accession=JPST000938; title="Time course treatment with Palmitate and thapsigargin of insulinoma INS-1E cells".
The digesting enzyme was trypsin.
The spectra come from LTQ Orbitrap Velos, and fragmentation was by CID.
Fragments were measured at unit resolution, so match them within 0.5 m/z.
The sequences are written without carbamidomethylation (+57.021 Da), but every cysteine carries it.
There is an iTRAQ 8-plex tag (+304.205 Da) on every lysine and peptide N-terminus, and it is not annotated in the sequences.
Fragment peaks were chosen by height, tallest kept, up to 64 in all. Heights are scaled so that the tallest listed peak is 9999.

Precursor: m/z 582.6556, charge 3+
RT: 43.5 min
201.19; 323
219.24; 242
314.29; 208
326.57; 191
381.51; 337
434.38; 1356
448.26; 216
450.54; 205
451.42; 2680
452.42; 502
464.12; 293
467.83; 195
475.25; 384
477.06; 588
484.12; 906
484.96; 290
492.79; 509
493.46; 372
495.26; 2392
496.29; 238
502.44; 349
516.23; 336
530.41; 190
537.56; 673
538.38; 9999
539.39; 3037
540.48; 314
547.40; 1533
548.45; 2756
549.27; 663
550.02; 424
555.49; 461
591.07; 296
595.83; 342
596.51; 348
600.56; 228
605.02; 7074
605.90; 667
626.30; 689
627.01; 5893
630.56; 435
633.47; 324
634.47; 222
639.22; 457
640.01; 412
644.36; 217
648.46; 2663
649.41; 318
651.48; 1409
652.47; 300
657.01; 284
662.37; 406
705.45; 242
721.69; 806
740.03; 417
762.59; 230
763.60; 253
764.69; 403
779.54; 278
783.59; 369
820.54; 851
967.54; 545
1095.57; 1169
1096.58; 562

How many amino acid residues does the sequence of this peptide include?
Length: 10 residues.

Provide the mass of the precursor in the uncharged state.
1744.945 Da, the result of (m/z minus 1.00728) times 3.

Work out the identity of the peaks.
434.38 b1 or y1-17, 451.42 y1, 452.42 y1 iso1, 484.12 b6^2, 538.38 y2, 539.39 y2 iso1, 547.40 b2, 548.45 b7^2, 600.56 y8^2, 605.02 b8^2, 633.47 y3-18, 648.46 b3 or b9^2, 651.48 y3, 652.47 y3 iso1, 657.01 y9^2, 705.45 b4, 779.54 y4, 820.54 b5, 967.54 b6, 1095.57 b7, 1096.58 b7 iso1

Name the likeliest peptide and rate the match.
ELTGDM(+15.99)QLSK - confident, 99%

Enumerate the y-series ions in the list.
y1, y2, y3, y4, y8 and y9.

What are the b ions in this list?
b2, b4, b5, b6, b7 and b8.

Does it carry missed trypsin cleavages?
The peptide contains none.

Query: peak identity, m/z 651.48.
The peak at m/z 651.48 is the ion y3, which here means the last 3 residues (LSK), charge 1+.